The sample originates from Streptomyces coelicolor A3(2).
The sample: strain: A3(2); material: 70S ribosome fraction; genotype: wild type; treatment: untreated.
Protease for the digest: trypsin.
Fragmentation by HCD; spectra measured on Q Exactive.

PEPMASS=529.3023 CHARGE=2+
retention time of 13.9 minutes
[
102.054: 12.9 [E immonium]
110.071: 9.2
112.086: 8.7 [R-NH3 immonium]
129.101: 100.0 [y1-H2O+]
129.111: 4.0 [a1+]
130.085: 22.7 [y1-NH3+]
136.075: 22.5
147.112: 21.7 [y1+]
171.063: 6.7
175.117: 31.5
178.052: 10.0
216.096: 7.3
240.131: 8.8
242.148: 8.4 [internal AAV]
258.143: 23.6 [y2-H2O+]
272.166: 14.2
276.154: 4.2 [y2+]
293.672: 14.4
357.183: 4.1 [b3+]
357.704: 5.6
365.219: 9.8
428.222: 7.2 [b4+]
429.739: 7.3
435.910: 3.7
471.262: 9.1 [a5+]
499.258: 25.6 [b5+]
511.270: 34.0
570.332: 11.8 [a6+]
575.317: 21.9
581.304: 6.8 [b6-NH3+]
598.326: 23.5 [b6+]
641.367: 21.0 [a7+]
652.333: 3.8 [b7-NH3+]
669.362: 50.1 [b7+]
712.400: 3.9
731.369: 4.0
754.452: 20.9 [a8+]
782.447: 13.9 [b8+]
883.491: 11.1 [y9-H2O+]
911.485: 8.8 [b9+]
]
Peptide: RAEAAVALEK
Estimated probability: 0.99
Molecular formula: C45H80N14O15 | Theoretical neutral mass: 1056.5928 Da | Intensity explained: 66% | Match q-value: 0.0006 | Source protein: Probable helicase HelY (SCO1631, Q9RJ70) | Precursor neutral mass: 1056.590 Da | Order not fixed by the main ion series: R1-E3